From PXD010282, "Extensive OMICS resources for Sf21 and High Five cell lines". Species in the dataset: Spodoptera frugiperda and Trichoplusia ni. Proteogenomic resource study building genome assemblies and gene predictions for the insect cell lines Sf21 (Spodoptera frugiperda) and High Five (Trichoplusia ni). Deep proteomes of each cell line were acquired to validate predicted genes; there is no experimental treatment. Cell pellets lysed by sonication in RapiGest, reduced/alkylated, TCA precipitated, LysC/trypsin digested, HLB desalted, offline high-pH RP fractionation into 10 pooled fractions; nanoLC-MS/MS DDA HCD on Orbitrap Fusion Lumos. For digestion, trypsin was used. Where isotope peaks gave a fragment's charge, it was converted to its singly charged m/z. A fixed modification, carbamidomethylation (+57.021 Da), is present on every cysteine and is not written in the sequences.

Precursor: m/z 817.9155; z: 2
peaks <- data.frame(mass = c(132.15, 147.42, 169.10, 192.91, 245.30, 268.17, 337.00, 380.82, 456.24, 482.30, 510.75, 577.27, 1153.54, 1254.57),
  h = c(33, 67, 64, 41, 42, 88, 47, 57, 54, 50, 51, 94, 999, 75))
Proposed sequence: APVLTPGSHAQSQEGR
Confidence: 90%
Molecular formula: C68H111N23O24
Calculated monoisotopic mass: 1633.8172 Da
Matched intensity: 78%
Bond coverage: 4 of 15
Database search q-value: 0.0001
Peaks accounted for:
169.10,b2
268.17,b3
482.30,b5
577.27,y11++
1153.54,y11
1254.57,y12